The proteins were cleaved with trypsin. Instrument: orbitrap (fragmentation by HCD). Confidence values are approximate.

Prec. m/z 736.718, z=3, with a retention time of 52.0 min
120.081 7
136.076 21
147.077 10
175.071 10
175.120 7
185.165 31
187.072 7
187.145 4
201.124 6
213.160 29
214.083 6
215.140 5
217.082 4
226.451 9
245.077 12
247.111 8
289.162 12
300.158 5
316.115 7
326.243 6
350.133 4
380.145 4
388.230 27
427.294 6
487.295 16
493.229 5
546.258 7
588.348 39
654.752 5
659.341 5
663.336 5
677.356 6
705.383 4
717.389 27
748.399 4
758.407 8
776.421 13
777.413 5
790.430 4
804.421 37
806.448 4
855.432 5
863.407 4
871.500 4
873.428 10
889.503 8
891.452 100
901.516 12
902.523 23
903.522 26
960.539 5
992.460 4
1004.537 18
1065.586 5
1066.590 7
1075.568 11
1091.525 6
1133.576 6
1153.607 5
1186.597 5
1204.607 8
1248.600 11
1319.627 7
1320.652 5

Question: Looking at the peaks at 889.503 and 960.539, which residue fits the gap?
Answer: The distance between the peaks is 71.036, which fits the residue mass of alanine (A), 71.037.

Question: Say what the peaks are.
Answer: 175.120 is y(1) +R; 289.162 is y(2) +N; 388.230 is y(3) +V; 487.295 is y(4) +V; 588.348 is y(5) +T; 717.389 is y(6) +E; 804.421 is y(7) +S; 891.452 is y(8) +S; 1004.537 is y(9) +I; 1133.576 is y(10) +E; 1248.600 is y(11) +D; 213.160 is b(2) +LV; 326.243 is b(3) +L; 427.294 is b(4) +T; 705.383 is b(6) +YD; 776.421 is b(7) +A; 889.503 is b(8) +L; 960.539 is b(9) +A; 1075.568 is b(10) +D; 1204.607 is b(11) +E; 758.407 is b(7)-H2O; 871.500 is b(8)-H2O; 1186.597 is b(11)-H2O; 185.165 is a(2); 147.077 is internal-SS-CO; 175.071 is internal-SS; 187.072 is internal-DA; 187.145 is internal-LT-CO; 201.124 is internal-IS; 215.140 is internal-LT; 217.082 is internal-SE; 245.077 is internal-DE; 300.158 is internal-DAL; 316.115 is internal-ADE; 350.133 is internal-YDA; 380.145 is internal-TYD; 493.229 is internal-LTYD; 136.076 is Imm-Y

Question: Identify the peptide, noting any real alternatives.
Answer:
1. LVLTYDALADEISSETVVNR, very strong, 99%

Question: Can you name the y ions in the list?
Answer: y1, y2, y3, y4, y5, y6, y7, y8, y9, y10 and y11.

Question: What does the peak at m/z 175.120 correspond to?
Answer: What appears at m/z 175.120 is y(1), namely the last residue (R), charge 1+.

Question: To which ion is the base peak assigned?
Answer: m/z 891.452 = y(8); the last 8 residues (SSETVVNR), charge 1+.

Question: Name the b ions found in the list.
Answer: b2, b3, b4, b6, b7, b8, b9, b10 and b11.